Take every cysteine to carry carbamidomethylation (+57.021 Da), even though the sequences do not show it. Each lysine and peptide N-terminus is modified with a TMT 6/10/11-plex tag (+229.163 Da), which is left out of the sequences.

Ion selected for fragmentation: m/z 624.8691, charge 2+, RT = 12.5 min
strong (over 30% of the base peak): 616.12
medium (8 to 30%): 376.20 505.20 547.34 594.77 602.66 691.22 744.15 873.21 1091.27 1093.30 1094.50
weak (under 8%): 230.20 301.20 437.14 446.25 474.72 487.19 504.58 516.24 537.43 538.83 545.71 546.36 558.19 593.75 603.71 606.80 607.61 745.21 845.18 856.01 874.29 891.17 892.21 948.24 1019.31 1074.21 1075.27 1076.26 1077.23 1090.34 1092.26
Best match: ATRGEEK
Probability correct: 85%
Elemental formula: C47[13C]8H95N13[15N]2O17 | Calculated mass: 1247.7239 Da | Precursor error: -0.2 ppm | Intensity explained: 22% | Backbone bonds with an ion: 3 of 6 | Source protein: Microtubule-associated protein 1B (Map1b, P14873) | Residues: 2306-2312 | Organism: Mus musculus | Precursor neutral mass: 1247.724 Da | Stretches of unproven order: A1-R3, G4-E5
Marked peaks:
873.21  b6
376.20  y1
744.15  b5
691.22  y4
505.20  y2
558.19  b3
874.29  b6 isotope
437.14  b6++
487.19  y2-H2O
745.21  b5 isotope

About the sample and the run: Taxonomy: Mus musculus. Digestion: trypsin. Precursor fragmentation: CID. Fragment tolerance: 0.5 m/z.